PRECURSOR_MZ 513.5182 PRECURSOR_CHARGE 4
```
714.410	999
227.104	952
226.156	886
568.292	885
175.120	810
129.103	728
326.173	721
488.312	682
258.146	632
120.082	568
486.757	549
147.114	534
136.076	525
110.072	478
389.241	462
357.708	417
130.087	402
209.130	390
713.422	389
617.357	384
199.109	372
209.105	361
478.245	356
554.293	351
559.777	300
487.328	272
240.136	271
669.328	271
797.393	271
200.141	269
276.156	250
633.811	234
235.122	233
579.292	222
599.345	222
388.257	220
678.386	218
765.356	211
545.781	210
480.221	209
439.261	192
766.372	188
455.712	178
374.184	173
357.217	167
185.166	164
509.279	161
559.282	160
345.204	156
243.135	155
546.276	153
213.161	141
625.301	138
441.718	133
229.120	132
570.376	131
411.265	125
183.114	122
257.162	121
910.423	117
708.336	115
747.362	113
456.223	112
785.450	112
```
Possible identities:
* KPHASVGTHGYMAPEVLQ[Deamidated]K | 0.99
Modifications: deamidation on Q18; Formula: C91H143N25O27S; Theoretical neutral mass: 2050.0306 Da; Matched intensity: 69%; Measured neutral mass: 2050.044 Da; Residues the ladder does not order: K1-P2, H3-G10
Labelled peaks: 714.410 [y6+], 227.104 [int. PE], 226.156 [b2+], 568.292 [b11++], 129.103 [y1-H2O+], 326.173 [int. PEV], 488.312 [y4+], 258.146 [y2-H2O+], 486.757 [b10++], 147.114 [y1+], 136.076 [immonium Y], 110.072 [immonium H], 389.241 [y3+], 357.708 [y6++], 130.087 [y1-NH3+], 209.130 [b2-NH3+], 617.357 [y5+], 199.109 [int. PE-CO], 209.105 [int. HA], 478.245 [b10-NH3++], 559.777 [b11-NH3++], 669.328 [b13++], 276.156 [y2+], 633.811 [b12++], 235.122 [int. PH], 599.345 [y5-H2O+], 439.261 [int. PEVL], 185.166 [int. VL-CO], 559.282 [b11-H2O++], 345.204 [b3-H2O+], 243.135 [int. LQ[Deamidated]], 213.161 [int. VL], 625.301 [b12-NH3++], 229.120 [int. EV], 785.450 [y7+]

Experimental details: Species of origin: Homo sapiens. Proteins were cut into peptides with trypsin. Fragmentation by HCD.